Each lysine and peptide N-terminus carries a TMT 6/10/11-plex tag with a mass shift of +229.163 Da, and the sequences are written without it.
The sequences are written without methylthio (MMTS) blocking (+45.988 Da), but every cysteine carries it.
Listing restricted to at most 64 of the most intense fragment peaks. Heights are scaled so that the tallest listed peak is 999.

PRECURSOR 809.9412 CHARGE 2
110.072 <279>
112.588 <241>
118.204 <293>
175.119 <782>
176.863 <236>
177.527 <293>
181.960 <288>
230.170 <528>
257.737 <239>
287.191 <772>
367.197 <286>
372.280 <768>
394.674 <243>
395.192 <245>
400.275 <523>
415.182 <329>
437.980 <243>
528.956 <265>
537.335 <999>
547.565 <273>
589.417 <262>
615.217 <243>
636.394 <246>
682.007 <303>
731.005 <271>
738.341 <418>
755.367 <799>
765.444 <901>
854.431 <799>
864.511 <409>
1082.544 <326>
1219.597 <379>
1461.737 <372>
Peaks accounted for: 110.07 immonium H, 175.12 y1, 230.17 intact tag, 287.19 b1, 372.28 a2, 395.19 internal-PPAE, 400.28 b2, 537.34 b3, 738.34 y7-17, 755.37 y7, 765.44 b5, 854.43 y8, 864.51 b6, 1082.54 y10, 1219.60 y11
Suggested sequence: GIHVEVPPAEADR
Confidence in the match: very high, 99%
PTMs: only the fixed ones | Chemical formula: C68[13C]4H116N19[15N]O22 | Calculated monoisotopic mass: 1617.8678 Da | Precursor error: +0.1 ppm | Matched intensity: 64% | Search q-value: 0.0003 | Protein: Electron transfer flavoprotein subunit beta (ETFB, G1TH33) | Observed mass: 1617.868 Da

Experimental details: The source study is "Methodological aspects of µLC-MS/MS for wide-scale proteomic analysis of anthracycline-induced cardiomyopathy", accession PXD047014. Sampled organism(s): Oryctolagus cuniculus. Sample details: strain: New Zealand White; material: left ventricular myocardium; tmt channels: daunorubicin-treated and saline control, 3 animals each. The protein sample was treated with trypsin for digestion. MS2 spectra: HCD, acquired on Q Exactive.